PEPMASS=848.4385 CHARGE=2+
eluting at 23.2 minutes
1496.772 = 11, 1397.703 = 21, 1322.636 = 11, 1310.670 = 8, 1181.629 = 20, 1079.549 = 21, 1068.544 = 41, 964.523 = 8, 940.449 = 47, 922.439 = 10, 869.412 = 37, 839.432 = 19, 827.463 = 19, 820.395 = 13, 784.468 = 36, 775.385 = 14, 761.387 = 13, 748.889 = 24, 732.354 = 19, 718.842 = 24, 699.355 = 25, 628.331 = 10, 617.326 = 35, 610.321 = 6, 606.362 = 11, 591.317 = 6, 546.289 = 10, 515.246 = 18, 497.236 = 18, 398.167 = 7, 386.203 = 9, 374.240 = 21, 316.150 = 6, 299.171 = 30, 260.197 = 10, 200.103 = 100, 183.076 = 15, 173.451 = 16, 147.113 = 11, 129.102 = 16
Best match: AQVSEIKAHDAGDNIK 99%
Modified residues: none | Elemental formula: C71H118N22O26 | Error: +2.2 ppm | Explained intensity: 88% | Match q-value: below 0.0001 | Organism: Sulfurospirillum multivorans | Residues whose order the peaks leave open: A1-Q2, G12-D13
Peaks accounted for: 129.102 -> y1-H2O, 147.113 -> y1, 183.076 -> b2-NH3, 200.103 -> b2, 260.197 -> y2, 299.171 -> b3, 316.150 -> int VSE, 374.240 -> y3, 386.203 -> b4, 497.236 -> b5-H2O, 515.246 -> b5, 546.289 -> y5, 591.317 -> y11++, 610.321 -> b6-H2O, 617.326 -> y6, 628.331 -> b6, 699.355 -> y13++, 718.842 -> b14++, 732.354 -> y7, 748.889 -> y14++, 775.385 -> b15++, 827.463 -> b8, 839.432 -> precursor-H2O++, 869.412 -> y8, 922.439 -> y9-H2O, 940.449 -> y9, 964.523 -> b9, 1068.544 -> y10, 1079.549 -> b10, 1181.629 -> y11, 1310.670 -> y12, 1322.636 -> b13, 1397.703 -> y13, 1496.772 -> y14

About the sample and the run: Species listed for the study: Sulfurospirillum multivorans and Sulfurospirillum cavolei NBRC 109482. Conditions of this sample: material: cells; extract: crude extract, short SDS gel cleanup. Digestion protease: trypsin. Measured on Orbitrap Fusion (HCD).